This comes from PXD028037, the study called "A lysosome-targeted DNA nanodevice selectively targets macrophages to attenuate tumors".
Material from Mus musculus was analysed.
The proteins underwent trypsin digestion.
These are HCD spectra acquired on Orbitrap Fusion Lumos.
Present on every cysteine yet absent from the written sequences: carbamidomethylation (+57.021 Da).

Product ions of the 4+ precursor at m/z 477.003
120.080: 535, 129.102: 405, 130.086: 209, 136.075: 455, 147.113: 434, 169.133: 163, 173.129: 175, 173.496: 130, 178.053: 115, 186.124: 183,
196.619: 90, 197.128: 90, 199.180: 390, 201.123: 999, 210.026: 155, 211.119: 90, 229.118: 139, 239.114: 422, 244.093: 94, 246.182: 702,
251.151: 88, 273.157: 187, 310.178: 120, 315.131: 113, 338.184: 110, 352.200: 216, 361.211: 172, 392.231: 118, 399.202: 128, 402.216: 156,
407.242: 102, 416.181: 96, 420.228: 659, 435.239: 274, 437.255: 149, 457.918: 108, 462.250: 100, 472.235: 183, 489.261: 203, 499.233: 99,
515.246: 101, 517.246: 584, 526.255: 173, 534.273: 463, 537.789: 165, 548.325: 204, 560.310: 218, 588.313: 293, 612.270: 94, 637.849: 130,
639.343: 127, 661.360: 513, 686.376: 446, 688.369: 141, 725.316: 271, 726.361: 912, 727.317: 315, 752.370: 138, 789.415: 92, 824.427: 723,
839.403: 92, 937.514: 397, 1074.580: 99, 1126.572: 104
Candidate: KGSFNPVTHIYTAQDVK
ID confidence: very high, 99%
Mods: none
Formula: C86H133N23O26
Calculated mass: 1903.9792 Da
Explained intensity: 72%
Backbone bonds with an ion: 15 of 16
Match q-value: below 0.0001
Measured neutral mass: 1903.983 Da
Residues the ladder does not order: K1-G2
Interpreted peaks: immonium F = 120.080 | y1-H2O = 129.102 | y1-NH3 = 130.086 | immonium Y = 136.075 | y1 = 147.113 | int(VT-CO) = 173.129 | b2 = 186.124 | int(VT) = 201.123 | int(TH-CO) = 211.119 | int(TH) = 239.114 | int(QD) = 244.093 | y2 = 246.182 | int(HI) = 251.151 | b3 = 273.157 | int(AQD) = 315.131 | int(VTH) = 338.184 | int(THI) = 352.200 | y3 = 361.211 | a4 = 392.231 | b4-H2O = 402.216 | int(TAQD) = 416.181 | b4 = 420.228 | int(PVTH) = 435.239 | y12^3 = 457.918 | y4-NH3 = 472.235 | y4 = 489.261 | b5-NH3 = 517.246 | b5 = 534.273 | y9^2 = 537.789 | int(PVTHI) = 548.325 | y5 = 560.310 | y10^2 = 588.313 | y11^2 = 637.849 | y6 = 661.360 | y12^2 = 686.376 | y7 = 824.427 | y8 = 937.514 | y9 = 1074.580